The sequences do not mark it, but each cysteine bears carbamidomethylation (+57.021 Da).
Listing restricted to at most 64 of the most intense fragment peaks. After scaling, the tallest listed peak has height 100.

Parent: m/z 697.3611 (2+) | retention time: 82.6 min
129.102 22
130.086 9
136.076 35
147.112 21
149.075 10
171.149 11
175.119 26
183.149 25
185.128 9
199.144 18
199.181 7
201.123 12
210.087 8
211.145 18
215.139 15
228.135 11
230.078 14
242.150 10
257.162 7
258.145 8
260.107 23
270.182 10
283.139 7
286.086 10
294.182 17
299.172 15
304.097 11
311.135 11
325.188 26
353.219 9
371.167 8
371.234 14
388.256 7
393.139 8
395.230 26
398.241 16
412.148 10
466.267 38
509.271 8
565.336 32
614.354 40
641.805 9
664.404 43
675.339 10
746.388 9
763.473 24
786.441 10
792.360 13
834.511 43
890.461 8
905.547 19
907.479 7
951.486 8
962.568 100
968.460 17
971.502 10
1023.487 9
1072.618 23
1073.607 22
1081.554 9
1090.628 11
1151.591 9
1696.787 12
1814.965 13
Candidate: GDMQGAAVVVATFK, 0.99
Calculated mass: 1392.7071 Da; Mass error: +0.4 ppm; Explained intensity: 52%; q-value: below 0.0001
Assigned peaks:
129.102 22 y1-H2O
130.086 9 y1-NH3
136.076 35 ?
147.112 21 y1
149.075 10 ?
171.149 11 int VV-CO
175.119 26 ?
183.149 25 ?
185.128 9 ?
199.144 18 int VV
199.181 7 ?
201.123 12 ?
210.087 8 ?
211.145 18 ?
215.139 15 ?
228.135 11 ?
230.078 14 ?
242.150 10 int AAV
257.162 7 ?
258.145 8 ?
260.107 23 int MQ
270.182 10 int AVV
283.139 7 ?
286.086 10 b3-H2O
294.182 17 y2
299.172 15 int GAAV
304.097 11 b3
311.135 11 ?
325.188 26 ?
353.219 9 ?
371.167 8 ?
371.234 14 ?
388.256 7 ?
393.139 8 ?
395.230 26 y3
398.241 16 ?
412.148 10 ?
466.267 38 y4
509.271 8 ?
565.336 32 y5
614.354 40 ?
641.805 9 ?
664.404 43 y6
675.339 10 ?
746.388 9 ?
763.473 24 y7
786.441 10 ?
792.360 13 ?
834.511 43 y8
890.461 8 ?
905.547 19 y9
907.479 7 ?
951.486 8 ?
962.568 100 y10
968.460 17 ?
971.502 10 ?
1023.487 9 ?
1072.618 23 y11-H2O
1073.607 22 y11-NH3
1081.554 9 ?
1090.628 11 y11
1151.591 9 ?
1696.787 12 ?
1814.965 13 ?

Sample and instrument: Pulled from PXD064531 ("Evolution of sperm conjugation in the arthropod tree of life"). The sample: organism: Cuerna striata; material: spermatostyles (pooled from several males); extract: SDS-PAGE gel slice, in-gel tryptic digest; fraction: gel slice 4. Protease: trypsin. For these measurements the instrument was Orbitrap Fusion Lumos.